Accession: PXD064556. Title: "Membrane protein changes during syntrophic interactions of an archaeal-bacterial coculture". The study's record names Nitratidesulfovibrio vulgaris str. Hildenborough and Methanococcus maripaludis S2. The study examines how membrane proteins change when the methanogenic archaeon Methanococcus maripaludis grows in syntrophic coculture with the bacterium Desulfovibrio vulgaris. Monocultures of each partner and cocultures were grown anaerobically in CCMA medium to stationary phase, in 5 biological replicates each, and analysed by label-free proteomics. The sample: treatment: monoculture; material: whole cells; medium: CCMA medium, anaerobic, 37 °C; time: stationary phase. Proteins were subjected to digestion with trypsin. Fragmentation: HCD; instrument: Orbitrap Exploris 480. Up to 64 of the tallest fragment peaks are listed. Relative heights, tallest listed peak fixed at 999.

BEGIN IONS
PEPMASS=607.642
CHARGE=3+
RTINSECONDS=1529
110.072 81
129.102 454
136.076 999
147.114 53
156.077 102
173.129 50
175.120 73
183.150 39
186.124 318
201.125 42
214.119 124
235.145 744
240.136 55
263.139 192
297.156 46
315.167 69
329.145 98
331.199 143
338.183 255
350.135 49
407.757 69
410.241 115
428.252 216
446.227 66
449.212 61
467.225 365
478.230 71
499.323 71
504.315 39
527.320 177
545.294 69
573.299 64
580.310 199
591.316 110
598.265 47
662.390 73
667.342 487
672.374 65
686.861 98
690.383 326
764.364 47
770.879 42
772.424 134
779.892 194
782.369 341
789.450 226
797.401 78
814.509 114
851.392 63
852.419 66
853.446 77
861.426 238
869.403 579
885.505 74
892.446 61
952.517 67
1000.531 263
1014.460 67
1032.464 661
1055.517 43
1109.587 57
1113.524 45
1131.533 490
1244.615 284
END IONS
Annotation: y1 (175.12); y2 (338.18); y3 (467.23); y4 (580.31); y5 (667.34); y6 (782.37); y7 (869.40); y8 (1032.46); y9 (1131.53); y10 (1244.62); y11²⁺ (686.86); y13²⁺ (779.89); y14²⁺ (861.43); b2 (263.14); b6 (690.38); b7 (789.45); b8 (952.52); y3-H2O (449.21); y6-H2O (764.36); y7-H2O (851.39); y8-H2O (1014.46); y9-H2O (1113.52); y14-H2O²⁺ (852.42); b6-H2O (672.37); b7-NH3 (772.42); a2 (235.15); a6 (662.39); internal SI-CO (173.13); internal SI (201.13); internal GEK-H2O (297.16); internal GEK (315.17); internal YGE (350.14); internal GEKL (428.25); internal YGEK (478.23); internal KLVY (504.32); Y immonium (136.08)
Assignment: VYGEKLVYSDSIEYR
ID confidence: 0.99
PTMs: none; Molecular formula: C83H125N19O27; Calculated monoisotopic mass: 1819.8992 Da; Matched intensity: 72%; Bond coverage: 13 of 14; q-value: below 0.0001; Source protein: Fibrillarin-like rRNA/tRNA 2'-O-methyltransferase (flpA, Q6LZM7); Residues: 36-50; Taxon: Methanococcus maripaludis